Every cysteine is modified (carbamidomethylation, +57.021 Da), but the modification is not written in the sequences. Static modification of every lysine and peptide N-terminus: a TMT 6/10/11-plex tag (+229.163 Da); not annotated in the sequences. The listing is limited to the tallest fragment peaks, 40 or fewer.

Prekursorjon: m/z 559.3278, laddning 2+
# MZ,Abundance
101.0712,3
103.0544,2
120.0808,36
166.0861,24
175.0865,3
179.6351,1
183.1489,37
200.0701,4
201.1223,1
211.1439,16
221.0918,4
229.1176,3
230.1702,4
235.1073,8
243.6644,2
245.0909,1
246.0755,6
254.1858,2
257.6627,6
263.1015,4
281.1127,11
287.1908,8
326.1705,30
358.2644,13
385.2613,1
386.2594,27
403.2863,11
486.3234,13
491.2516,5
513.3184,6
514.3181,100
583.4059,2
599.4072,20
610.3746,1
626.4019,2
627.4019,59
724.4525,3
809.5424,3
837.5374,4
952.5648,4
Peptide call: GVQLPLDF
Assignment confidence: 99%
Mods: only the fixed ones
Formula: C50[13C]4H85N10[15N]O14
Theoretical neutral mass: 1116.6382 Da
Mass error: +2.5 ppm
Bonds covered: 7 of 7
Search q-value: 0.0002
Protein: BPI fold containing family A member 2 (BPIFA2, F7DU87)
Location: 242-249
Taxon: Equus caballus
Observed mass: 1116.641 Da
Specificity: one end was not made by the enzyme
Fragment matches: imm. Q = 101.0712, imm. F = 120.0808, y1 = 166.0861, internal-LP-CO = 183.1489, internal-LD-CO = 201.1223, internal-LP = 211.1439, internal-LD = 229.1176, cleaved tag = 230.1702, y2-H2O = 263.1015, y2 = 281.1127, b1 = 287.1908, internal-PLD = 326.1705, a2 = 358.2644, b2 = 386.2594, a3 = 486.3234, y4 = 491.2516, b3 = 514.3181, a4 = 599.4072, b4-NH3 = 610.3746, b4 = 627.4019, b5 = 724.4525, a6 = 809.5424, b6 = 837.5374, b7 = 952.5648

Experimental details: Origin (species): Equus caballus. Conditions of this sample: material: saliva; mixed conditions: acute abdominal disease and healthy horses with pooled internal standard. The protease here was trypsin. Acquired on Q Exactive Plus.